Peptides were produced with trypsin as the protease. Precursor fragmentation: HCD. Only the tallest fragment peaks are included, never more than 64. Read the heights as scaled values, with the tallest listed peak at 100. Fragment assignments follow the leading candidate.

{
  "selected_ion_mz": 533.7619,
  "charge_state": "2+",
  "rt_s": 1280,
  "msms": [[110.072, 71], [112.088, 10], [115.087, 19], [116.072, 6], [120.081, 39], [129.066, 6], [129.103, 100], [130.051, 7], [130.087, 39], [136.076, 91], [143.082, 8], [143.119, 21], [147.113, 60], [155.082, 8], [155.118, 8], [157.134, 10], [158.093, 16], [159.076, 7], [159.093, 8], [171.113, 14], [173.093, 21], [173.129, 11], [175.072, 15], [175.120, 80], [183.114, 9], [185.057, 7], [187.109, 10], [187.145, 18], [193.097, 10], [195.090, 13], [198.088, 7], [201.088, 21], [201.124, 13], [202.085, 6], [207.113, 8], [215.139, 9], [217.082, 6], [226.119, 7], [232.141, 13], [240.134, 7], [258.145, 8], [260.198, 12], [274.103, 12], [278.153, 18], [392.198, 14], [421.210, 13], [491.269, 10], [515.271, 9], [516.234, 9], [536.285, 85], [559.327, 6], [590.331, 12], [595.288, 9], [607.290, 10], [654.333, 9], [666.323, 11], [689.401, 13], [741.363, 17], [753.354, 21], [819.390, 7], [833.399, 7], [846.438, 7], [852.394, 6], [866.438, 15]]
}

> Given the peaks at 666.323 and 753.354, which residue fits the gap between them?
Between the peaks lies a gap of 87.031, matching serine (S), for which the residue mass is 87.032.

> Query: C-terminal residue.
Arginine, symbol R.

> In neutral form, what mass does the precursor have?
The expression (m/z − 1.00728) × 2 evaluates to 1065.509 Da.

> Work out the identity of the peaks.
175.120 y(1); 232.141 y(2); 595.288 y(5); 666.323 y(6); 753.354 y(7); 866.438 y(8); 201.088 b(2); 158.093 y(1)-NH3; 173.093 a(2); 112.088 imm R-NH3; 136.076 imm Y

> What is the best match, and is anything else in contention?
1. AELSAYEAGR [99%]

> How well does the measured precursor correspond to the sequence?
Calculation gives m/z 533.7618, hence an error of +0.1 ppm.